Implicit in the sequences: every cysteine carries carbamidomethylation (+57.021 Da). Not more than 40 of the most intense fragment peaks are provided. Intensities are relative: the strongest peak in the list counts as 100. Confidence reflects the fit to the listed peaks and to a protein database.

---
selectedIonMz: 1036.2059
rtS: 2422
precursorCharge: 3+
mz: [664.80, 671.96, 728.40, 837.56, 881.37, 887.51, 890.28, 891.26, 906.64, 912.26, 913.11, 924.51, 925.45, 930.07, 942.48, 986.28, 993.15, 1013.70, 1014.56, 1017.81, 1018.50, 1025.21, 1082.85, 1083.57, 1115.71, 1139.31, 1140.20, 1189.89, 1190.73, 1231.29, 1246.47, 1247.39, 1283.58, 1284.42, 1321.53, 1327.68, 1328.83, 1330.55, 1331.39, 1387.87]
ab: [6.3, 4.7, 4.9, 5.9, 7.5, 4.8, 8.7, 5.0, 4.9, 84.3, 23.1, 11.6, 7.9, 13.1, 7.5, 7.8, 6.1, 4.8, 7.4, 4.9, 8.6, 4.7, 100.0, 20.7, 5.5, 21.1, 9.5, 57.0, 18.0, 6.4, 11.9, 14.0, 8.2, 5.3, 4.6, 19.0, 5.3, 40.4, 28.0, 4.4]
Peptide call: SASSNPALTLPEDPREIPDVISQALSELR with an M+1 precursor 45% / SASSNPALTLPEDPREIPDVISQ[Deamidated]ALSELR 30% / none of these 25%
The extra dalton could be deamidation or an isotope peak.
Identified fragments, assuming the first: y19²⁺ 1082.85; y16²⁺ 912.26; y21²⁺ 1189.89; y24²⁺ 1330.55; y20²⁺ 1139.31; y12 1327.68; y22²⁺ 1246.47; b10-H2O 924.51; b17²⁺ 890.28; b13 1283.58; b10 942.48; y10 1115.71; b13+i 1284.42; y12+i 1328.83; b8 728.40

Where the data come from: Sample origin: Mycobacterium tuberculosis variant bovis BCG. Sample conditions: strain: BCG; material: membrane vesicles; extract: SDS-PAGE in-gel tryptic digest. Cleaved with trypsin. The instrument used was LTQ Orbitrap Velos Pro. MS2 resolution: low (0.5 m/z tolerance).